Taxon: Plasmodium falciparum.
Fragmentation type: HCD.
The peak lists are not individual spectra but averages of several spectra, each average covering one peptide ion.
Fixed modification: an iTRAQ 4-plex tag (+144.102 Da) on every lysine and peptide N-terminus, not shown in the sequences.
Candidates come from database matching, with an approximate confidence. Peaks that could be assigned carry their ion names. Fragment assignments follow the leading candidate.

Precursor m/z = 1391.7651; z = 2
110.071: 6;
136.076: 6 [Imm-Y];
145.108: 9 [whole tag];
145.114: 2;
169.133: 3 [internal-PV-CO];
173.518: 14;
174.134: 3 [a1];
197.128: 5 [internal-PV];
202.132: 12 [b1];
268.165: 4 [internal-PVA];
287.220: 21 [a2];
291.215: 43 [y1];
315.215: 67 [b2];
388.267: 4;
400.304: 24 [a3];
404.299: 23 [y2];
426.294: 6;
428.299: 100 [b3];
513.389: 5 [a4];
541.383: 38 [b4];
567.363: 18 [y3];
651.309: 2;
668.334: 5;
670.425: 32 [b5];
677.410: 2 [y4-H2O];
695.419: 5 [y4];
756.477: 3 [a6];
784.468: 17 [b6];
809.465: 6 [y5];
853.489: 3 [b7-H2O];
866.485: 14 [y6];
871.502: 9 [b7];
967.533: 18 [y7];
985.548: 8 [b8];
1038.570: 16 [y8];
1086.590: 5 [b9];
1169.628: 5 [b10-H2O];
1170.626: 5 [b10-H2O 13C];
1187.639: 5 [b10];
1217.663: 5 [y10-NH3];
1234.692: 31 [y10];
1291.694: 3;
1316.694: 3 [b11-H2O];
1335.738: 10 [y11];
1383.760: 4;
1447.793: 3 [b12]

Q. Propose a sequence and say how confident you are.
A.
1. GIIIENSNTTFLTPVATGNQYLK | 99%